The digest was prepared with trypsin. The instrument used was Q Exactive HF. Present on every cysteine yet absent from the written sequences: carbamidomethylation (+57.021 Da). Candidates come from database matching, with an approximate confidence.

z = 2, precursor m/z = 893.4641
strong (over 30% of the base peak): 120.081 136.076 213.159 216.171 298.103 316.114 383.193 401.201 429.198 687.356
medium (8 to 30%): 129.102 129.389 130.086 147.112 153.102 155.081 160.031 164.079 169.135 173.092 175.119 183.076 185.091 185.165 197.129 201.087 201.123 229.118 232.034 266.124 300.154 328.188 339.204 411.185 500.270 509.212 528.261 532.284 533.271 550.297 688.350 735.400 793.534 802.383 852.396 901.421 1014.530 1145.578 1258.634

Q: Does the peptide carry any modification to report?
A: No, none to report.

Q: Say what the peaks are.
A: 147.11 (y(1) +K), 550.30 (y(4) +QQF), 687.36 (y(5) +H), 802.38 (y(6) +D), 1014.53 (y(8) +LV), 1145.58 (y(9) +M), 201.09 (b(2) +EA), 316.11 (b(3) +D), 429.20 (b(4) +I), 528.26 (b(5) +V), 129.10 (y(1)-H2O), 130.09 (y(1)-NH3), 532.28 (y(4)-H2O), 533.27 (y(4)-NH3), 183.08 (b(2)-H2O), 298.10 (b(3)-H2O), 411.19 (b(4)-H2O), 173.09 (a(2)), 401.20 (a(4)), 500.27 (a(5)), 185.17 (int IV-CO), 201.12 (int DI-CO), 213.16 (int IV), 229.12 (int DI), 266.12 (int HQ), 300.15 (int ADI), 328.19 (int DIV), 509.21 (int DHQQ), 120.08 (imm(F))

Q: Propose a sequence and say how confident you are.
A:
* EADIVLMLVDHQQFK	near certain, 99%

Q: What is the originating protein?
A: UDP-N-acetyl-D-mannosamine dehydrogenase (rffD, B4F1W0, Proteus mirabilis), residues 386 to 400.

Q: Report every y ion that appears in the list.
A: y1, y4, y5, y6, y8 and y9.

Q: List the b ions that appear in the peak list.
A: b2, b3, b4 and b5.

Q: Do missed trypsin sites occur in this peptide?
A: It has none.